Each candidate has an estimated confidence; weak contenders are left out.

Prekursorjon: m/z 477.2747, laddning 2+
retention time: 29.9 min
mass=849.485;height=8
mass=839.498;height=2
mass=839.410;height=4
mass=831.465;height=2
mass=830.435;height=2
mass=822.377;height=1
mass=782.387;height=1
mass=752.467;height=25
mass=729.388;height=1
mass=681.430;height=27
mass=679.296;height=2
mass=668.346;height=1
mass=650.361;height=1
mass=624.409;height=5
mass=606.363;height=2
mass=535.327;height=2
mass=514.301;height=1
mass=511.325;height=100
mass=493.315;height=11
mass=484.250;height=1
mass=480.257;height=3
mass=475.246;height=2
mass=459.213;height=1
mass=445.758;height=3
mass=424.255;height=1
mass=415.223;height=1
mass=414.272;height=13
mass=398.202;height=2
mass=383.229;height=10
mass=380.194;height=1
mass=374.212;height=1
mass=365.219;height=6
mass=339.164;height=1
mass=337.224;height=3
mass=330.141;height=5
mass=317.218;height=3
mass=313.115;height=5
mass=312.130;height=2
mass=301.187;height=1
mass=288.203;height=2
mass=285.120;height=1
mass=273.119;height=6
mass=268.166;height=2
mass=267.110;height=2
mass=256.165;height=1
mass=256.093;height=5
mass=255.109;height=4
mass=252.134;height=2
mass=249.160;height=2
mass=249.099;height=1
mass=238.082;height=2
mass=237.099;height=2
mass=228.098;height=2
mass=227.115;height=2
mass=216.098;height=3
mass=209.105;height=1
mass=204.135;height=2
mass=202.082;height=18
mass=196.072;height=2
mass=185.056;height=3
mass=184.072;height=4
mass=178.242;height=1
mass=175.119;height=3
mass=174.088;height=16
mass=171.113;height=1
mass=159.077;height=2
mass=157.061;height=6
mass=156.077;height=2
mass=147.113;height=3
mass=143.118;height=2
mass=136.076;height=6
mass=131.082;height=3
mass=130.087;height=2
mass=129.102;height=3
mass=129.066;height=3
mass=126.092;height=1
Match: NSAGLPPGLK - confident
Mods: none
Elemental formula: C42H72N12O13
Monoisotopic mass: 952.5342 Da
Mass error: +0.7 ppm
Backbone bonds with an ion: 8 of 9
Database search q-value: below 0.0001
Precursor neutral mass: 952.535 Da
Order not shown by the fragments: G8-L9
Assigned peaks: 129.066 is int(AG), 129.102 is y_1-H2O, 130.087 is y_1-NH3, 131.082 is int(SA-CO), 143.118 is int(GL-CO), 147.113 is y_1, 159.077 is int(SA), 171.113 is int(GL), 174.088 is a_2, 184.072 is b_2-H2O, 185.056 is b_2-NH3, 202.082 is b_2, 216.098 is int(SAG), 252.134 is int(PPG), 255.109 is b_3-H2O, 256.093 is b_3-NH3, 256.165 is y_5++, 268.166 is int(GLP), 273.119 is b_3, 312.130 is b_4-H2O, 313.115 is b_4-NH3, 317.218 is y_3, 330.141 is b_4, 365.219 is int(GLPP), 414.272 is y_4, 511.325 is y_5, 624.409 is y_6, 681.430 is y_7, 752.467 is y_8, 839.498 is y_9

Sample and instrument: Source species: Moorella thermoacetica ATCC 39073. Conditions of this sample: strain: ATCC 39073. The enzyme used for digestion was trypsin. Acquired on Orbitrap Fusion Lumos with HCD.